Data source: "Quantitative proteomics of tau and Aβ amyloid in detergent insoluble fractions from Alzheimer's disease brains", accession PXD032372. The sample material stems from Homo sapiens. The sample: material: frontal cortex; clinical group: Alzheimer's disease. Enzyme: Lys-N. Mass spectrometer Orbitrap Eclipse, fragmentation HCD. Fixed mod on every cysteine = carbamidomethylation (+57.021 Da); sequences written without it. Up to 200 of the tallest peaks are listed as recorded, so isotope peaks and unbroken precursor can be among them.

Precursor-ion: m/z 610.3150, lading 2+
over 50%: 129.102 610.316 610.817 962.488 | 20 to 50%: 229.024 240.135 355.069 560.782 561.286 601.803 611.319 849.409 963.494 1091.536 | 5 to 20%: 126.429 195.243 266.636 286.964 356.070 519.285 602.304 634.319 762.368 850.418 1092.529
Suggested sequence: KELSQDSTGRV [secure, 99%]
Monoisotopic mass: 1218.6204 Da
Error: -4.1 ppm
Matched intensity: 66%
Bond coverage: 6 of 10
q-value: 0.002
Source protein: Spermine synthase (SMS, P52788)
Neutral mass: 1218.615 Da
Explained peaks:
* 240.135 = b2-H2O
* 519.285 = y5
* 601.803 = precursor-NH3++
* 602.304 = precursor-NH3++ iso1
* 610.316 = precursor++
* 610.817 = precursor++ iso1
* 611.319 = precursor++ iso2
* 634.319 = y6
* 762.368 = y7
* 849.409 = y8
* 850.418 = y8 iso1
* 962.488 = y9
* 963.494 = y9 iso1
* 1091.536 = y10
* 1092.529 = y10 iso1